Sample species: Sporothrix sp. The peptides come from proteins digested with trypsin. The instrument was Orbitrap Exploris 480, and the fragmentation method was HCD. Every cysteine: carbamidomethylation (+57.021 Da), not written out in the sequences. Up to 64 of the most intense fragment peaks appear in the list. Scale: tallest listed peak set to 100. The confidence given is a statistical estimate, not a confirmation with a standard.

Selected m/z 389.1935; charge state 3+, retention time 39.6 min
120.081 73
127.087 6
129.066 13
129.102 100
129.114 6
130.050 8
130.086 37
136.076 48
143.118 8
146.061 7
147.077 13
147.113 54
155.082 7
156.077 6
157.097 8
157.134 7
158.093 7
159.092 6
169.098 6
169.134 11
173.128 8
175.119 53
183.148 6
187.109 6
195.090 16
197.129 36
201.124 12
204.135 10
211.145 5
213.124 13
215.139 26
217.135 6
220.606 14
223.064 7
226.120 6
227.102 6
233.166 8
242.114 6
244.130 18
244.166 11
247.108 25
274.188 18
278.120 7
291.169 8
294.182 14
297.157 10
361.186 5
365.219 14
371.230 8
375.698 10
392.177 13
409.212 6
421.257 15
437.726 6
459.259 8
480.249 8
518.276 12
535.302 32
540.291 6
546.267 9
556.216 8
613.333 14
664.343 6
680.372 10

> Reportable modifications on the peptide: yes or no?
No.

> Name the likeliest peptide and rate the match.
{"QYGHSLDAFK": 0.99}

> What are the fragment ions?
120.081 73 immonium F
127.087 6 unassigned
129.066 13 unassigned
129.102 100 y1-H2O
129.114 6 unassigned
130.050 8 unassigned
130.086 37 y1-NH3
136.076 48 immonium Y
143.118 8 unassigned
146.061 7 unassigned
147.077 13 unassigned
147.113 54 y1
155.082 7 unassigned
156.077 6 unassigned
157.097 8 unassigned
157.134 7 unassigned
158.093 7 unassigned
159.092 6 unassigned
169.098 6 unassigned
169.134 11 unassigned
173.128 8 unassigned
175.119 53 unassigned
183.148 6 unassigned
187.109 6 unassigned
195.090 16 unassigned
197.129 36 unassigned
201.124 12 unassigned
204.135 10 unassigned
211.145 5 unassigned
213.124 13 unassigned
215.139 26 unassigned
217.135 6 unassigned
220.606 14 unassigned
223.064 7 unassigned
226.120 6 unassigned
227.102 6 unassigned
233.166 8 unassigned
242.114 6 unassigned
244.130 18 unassigned
244.166 11 unassigned
247.108 25 unassigned
274.188 18 unassigned
278.120 7 b5-H2O^2
291.169 8 unassigned
294.182 14 y2
297.157 10 unassigned
361.186 5 unassigned
365.219 14 y3
371.230 8 unassigned
375.698 10 unassigned
392.177 13 b7-H2O^2
409.212 6 y7^2
421.257 15 unassigned
437.726 6 y8^2
459.259 8 unassigned
480.249 8 y4
518.276 12 unassigned
535.302 32 unassigned
540.291 6 unassigned
546.267 9 unassigned
556.216 8 b5-NH3
613.333 14 unassigned
664.343 6 unassigned
680.372 10 y6

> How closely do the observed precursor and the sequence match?
Expected m/z 389.1927; deviation +2.0 ppm.

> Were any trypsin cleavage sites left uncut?
No missed cleavages.